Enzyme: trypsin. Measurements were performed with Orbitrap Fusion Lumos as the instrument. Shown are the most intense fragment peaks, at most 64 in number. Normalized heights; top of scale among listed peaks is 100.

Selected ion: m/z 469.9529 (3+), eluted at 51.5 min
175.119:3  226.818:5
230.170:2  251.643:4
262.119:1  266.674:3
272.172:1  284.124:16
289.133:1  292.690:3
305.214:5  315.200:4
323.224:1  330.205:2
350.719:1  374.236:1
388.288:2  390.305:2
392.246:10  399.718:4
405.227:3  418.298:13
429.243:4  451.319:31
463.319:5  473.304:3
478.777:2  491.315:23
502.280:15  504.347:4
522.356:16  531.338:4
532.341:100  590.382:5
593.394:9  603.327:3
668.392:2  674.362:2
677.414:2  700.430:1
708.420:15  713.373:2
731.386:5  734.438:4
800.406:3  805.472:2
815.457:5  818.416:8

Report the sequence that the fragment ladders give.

The precursor's neutral mass is 1406.837 Da, given m/z 469.9529 and charge 3+.

Reading from the C-terminal end, the y series starts at water plus a proton (19.018):
y1 451.319: +432.301 = K(+304.21)
y2 522.356: +71.037 = A
y3 593.394: +71.038 = A
y4 708.420: +115.026 = D
From the final y ion to the full peptide (MH+): 699.42 = a stretch that the mass alone does not identify

b ladder, starting at 1.007 for a proton, read from the N-terminus:
b1 418.298: +417.291 = L/I with the terminal +304.21
b2 532.341: +114.043 = N
b4 700.430: +168.089 = a gap, perhaps A + P
b5 815.457: +115.027 = D
The gap from the last b ion to the whole peptide (MH+, less water) is 574.38, which corresponds to a stretch that the mass alone does not identify

Reading, N- to C-terminus: [+304.2071]-LN[168.089 Da]DAAK[+304.2071] (unresolved stretches are given as masses). Read L as L or I.

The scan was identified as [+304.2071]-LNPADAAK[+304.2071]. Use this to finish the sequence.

168.089 = PA (calculated 168.090)
Total: 1406.838 Da calculated, 1406.837 Da from the precursor.

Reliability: very high
Ions assigned: 284.124 = int. PAD, 305.214 = intact tag, 390.305 = a_1, 418.298 = b_1, 451.319 = y_1, 504.347 = a_2, 522.356 = y_2, 532.341 = b_2, 593.394 = y_3, 700.430 = b_4, 708.420 = y_4, 815.457 = b_5